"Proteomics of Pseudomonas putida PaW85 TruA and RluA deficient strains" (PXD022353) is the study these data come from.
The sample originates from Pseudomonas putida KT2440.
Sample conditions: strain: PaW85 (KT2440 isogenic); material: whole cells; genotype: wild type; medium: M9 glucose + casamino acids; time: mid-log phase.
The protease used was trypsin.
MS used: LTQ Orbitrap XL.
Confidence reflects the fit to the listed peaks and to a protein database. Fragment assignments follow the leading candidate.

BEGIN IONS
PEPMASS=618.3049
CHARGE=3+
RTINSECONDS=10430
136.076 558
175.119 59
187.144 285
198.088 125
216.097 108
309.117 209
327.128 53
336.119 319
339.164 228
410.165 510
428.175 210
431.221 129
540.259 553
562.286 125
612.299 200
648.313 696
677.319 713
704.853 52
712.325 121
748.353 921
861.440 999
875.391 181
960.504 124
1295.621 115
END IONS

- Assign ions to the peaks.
  y7 861.44
y6 748.35
y5 677.32
y11²⁺ 648.31
imm(Y) 136.08
y4 540.26
internal-GDY 336.12
y5²⁺ 339.16
b4-NH3 428.18
parent-H2O³⁺ 612.30
b8-H2O 875.39
y7²⁺ 431.22
y9²⁺ 562.29
b2-H2O 198.09
y8 960.50
b7-H2O 712.33
y11 1295.62
b2 216.10
y1 175.12
b3-NH3 327.13
y12²⁺ 704.85

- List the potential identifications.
  * QSQTIGDYVLAHAYMR (confidence 99%)

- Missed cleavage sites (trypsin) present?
  None were missed.

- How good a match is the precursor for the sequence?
  The deviation from the calculated m/z of 618.3052 is -0.5 ppm.

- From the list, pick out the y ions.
  y1, y4, y5, y6, y7, y8, y9, y11 and y12.